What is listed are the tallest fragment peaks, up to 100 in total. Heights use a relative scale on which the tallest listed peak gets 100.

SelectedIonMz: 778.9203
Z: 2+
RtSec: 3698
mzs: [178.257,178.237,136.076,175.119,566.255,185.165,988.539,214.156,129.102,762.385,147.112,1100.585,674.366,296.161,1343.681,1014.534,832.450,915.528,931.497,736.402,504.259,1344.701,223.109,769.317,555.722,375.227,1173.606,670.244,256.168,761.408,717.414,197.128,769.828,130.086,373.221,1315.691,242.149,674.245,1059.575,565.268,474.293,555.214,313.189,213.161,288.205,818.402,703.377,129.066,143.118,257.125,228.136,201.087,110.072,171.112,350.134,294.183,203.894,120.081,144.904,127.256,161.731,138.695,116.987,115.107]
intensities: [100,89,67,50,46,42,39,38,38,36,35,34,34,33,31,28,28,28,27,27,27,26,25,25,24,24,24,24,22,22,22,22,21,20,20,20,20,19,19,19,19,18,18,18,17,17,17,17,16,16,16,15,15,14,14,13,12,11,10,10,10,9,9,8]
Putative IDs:
* QIAANAGVDGSVVVEK - 99%
PTMs: none | Calculated monoisotopic mass: 1555.8206 Da | Precursor mass error: +3.5 ppm | Share of listed intensity explained: 29% | Bond coverage: 11 of 15 | Order not fixed by the main ion series: Q1-I2, G10-V12, V14-E15
Fragment annotation: y1-H2O at 129.102, y1-NH3 at 130.086, y1 at 147.112, a2 at 214.156, int(AGV) at 228.136, b2 at 242.149, int(IAA) at 256.168, int(AAN) at 257.125, b3-NH3 at 296.161, b3 at 313.189, y3 at 375.227, y4 at 474.293, y7 at 717.414, y8 at 832.450, y9 at 931.497, y10 at 988.539, y11 at 1059.575, y12 at 1173.606, y14 at 1315.691
Likely interfering peptide: LVGADGQQLGIMPTR (2+), giving y1 at 175.119, b2 at 213.161, y3 at 373.221, y4 at 504.259, y6 at 674.366, y10 at 1100.585, y13 at 1343.681

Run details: The sample material stems from Moorella thermoacetica ATCC 39073. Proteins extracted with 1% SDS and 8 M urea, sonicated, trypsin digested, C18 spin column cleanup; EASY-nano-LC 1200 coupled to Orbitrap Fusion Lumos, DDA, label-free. Sample conditions: strain: ATCC 39073. The protease used was trypsin. Recorded with HCD fragmentation (instrument: Orbitrap Fusion Lumos).